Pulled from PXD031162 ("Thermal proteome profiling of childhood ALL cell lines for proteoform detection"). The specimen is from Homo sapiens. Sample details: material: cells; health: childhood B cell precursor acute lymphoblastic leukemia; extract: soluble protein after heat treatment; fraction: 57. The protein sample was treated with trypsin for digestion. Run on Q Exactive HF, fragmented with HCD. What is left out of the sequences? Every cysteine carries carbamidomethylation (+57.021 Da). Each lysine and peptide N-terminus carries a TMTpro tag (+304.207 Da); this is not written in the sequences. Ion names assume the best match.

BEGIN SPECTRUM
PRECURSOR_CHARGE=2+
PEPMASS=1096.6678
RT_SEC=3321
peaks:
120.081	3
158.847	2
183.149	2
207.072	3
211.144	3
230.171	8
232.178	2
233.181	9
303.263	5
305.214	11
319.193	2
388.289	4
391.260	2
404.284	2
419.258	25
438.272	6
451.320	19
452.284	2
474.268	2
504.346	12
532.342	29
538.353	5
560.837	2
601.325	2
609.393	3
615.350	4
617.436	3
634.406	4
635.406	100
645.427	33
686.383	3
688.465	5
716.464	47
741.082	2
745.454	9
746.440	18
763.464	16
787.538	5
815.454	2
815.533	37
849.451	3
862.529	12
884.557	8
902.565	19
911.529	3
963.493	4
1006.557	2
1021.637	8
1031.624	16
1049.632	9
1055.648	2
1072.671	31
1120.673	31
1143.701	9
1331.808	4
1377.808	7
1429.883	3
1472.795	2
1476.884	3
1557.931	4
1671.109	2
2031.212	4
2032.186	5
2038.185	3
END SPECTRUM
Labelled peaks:
m/z 451.320: y1
m/z 538.353: y2
m/z 635.406: y3
m/z 763.464: y4
m/z 862.529: y5
m/z 1072.671: y7
m/z 1143.701: y8
m/z 1377.808: y10
m/z 1476.884: y11
m/z 419.258: b1
m/z 532.342: b2
m/z 645.427: b3
m/z 716.464: b4
m/z 815.533: b5
m/z 902.565: b6
m/z 1049.632: b7
m/z 1120.673: b8
m/z 1429.883: b11
m/z 1557.931: b12
m/z 745.454: y4-H2O
m/z 746.440: y4-NH3
m/z 1055.648: y7-NH3
m/z 884.557: b6-H2O
m/z 1031.624: b7-H2O
m/z 391.260: a1
m/z 504.346: a2
m/z 617.436: a3
m/z 688.465: a4
m/z 787.538: a5
m/z 1021.637: a7
m/z 183.149: int PL-CO
m/z 211.144: int PL
m/z 438.272: int PLVQ
m/z 120.081: Imm-F
m/z 305.214: cleaved tag
Ranked matches: {"NILAVSFAPLVQPSK": "almost certain"}
Chemical formula: C90[13C]14H172N20[15N]4O26
Calculated monoisotopic mass: 2191.3226 Da
Mass error: -0.7 ppm
Explained intensity: 85%
Bond coverage: 13 of 14
Measured neutral mass: 2191.321 Da
Order not shown by the fragments: P9-L10